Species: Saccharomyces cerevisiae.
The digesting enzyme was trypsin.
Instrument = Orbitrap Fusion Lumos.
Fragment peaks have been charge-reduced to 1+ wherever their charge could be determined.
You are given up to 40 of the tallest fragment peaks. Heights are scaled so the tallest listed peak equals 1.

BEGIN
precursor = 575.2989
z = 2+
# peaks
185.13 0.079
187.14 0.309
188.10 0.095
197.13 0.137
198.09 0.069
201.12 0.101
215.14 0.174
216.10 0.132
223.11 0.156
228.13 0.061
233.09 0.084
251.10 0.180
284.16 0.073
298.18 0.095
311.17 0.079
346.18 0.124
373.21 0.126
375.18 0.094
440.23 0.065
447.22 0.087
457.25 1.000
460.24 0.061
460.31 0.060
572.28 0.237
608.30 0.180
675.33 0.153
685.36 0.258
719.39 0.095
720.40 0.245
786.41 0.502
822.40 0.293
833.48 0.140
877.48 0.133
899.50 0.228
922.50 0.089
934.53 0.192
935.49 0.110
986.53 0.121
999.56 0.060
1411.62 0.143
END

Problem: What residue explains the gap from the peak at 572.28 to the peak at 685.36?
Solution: gap=113.08; residue=leucine or isoleucine (L/I); residue mass=113.08

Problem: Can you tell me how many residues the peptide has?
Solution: The peptide is 10 residues long.

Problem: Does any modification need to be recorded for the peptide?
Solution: No, there is none to report.

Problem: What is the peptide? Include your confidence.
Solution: YSLTIDPANR
How sure: 0.99

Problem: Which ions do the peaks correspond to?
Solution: y4 457.25 | y5 572.28 | y6 685.36 | y7 786.41 | y8 899.50 | y9 986.53 | b2 251.10 | y4-NH3 440.23 | b2-H2O 233.09 | b3-H2O 346.18 | b4-H2O 447.22 | b6-H2O 675.33 | a2 223.11 | LT-CO internal 187.14 | LT-H2O internal 197.13 | SL internal 201.12 | LT internal 215.14

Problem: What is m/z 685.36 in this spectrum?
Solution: m/z: 685.36 | Ion: y6 | Description: the last 6 residues (IDPANR), charge 1+

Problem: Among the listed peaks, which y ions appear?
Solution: y4, y5, y6, y7, y8 and y9.

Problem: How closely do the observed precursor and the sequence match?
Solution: The m/z calculates to 575.2986, so the error is +0.6 ppm.